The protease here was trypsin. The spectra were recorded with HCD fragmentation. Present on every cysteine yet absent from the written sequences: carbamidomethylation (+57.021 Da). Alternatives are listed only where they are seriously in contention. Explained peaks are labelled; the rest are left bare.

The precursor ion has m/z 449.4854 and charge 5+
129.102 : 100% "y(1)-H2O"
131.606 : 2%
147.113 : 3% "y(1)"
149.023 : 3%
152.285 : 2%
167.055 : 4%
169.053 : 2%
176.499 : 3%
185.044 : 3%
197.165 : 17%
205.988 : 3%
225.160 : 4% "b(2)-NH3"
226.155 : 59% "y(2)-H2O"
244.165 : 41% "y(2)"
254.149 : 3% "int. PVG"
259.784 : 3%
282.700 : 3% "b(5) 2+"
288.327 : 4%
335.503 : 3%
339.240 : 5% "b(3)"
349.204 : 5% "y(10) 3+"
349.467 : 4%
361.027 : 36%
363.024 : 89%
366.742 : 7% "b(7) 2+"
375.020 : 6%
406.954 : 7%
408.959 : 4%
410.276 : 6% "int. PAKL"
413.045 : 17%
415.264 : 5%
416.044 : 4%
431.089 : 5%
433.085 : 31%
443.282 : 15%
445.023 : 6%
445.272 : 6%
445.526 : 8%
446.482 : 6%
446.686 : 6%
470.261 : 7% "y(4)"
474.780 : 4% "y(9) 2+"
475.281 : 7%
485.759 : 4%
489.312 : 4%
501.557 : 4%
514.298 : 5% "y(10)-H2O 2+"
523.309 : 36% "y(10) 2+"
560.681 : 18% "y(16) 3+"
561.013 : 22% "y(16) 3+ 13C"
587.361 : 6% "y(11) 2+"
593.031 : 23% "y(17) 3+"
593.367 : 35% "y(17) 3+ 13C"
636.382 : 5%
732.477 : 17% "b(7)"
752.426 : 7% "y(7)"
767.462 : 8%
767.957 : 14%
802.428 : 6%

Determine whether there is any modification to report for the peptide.
None.

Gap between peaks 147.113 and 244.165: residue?
The step is 97.052; proline (P) has residue mass 97.053 and matches it.

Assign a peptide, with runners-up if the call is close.
1) KLPKPPAKLPKPPVGPKPEPK - 0.99

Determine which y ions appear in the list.
y1, y2, y4, y7, y9, y10, y11, y16 and y17.

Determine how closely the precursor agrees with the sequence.
Theoretical m/z = 449.4859, thus error = -1.0 ppm.

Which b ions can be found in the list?
b3, b5 and b7.